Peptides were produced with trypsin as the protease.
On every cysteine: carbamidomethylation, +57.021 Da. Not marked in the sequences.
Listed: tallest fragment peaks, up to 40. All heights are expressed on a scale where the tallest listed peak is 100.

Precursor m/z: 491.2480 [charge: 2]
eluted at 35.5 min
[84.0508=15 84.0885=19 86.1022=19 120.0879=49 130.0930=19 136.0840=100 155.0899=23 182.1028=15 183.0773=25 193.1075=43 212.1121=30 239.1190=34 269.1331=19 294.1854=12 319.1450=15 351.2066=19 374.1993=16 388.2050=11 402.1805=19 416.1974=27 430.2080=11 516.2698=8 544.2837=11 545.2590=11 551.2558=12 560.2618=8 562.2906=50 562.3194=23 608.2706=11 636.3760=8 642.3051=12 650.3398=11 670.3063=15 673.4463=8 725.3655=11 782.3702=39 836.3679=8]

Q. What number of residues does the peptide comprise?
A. 9 residues in total.

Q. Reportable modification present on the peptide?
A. The answer is no.

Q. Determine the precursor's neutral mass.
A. Mass (neutral) 980.481 Da, computed as (m/z − 1.00728) × 2.

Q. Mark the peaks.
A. 183.0773: b2-NH3, 239.1190: b3-H2O, 294.1854: y2, 351.2066: y3, 402.1805: b4-H2O, 416.1974: int. PNGF, 562.2906: y5, 670.3063: b7-H2O, 725.3655: y6, 782.3702: y7

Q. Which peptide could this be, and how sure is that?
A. QAGYPNGFK (firm)

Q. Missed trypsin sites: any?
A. No site was missed.

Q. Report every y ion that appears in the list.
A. y2, y3, y5, y6 and y7.

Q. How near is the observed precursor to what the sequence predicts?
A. The calculated m/z is 491.2431, so the error is +10.0 ppm.

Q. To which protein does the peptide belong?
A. ABC transporter substrate-binding protein (F7209_04490, A0ABD6HIP5, Helicobacter pylori), residues 383 to 391 (other genes whose proteins hold it: 29).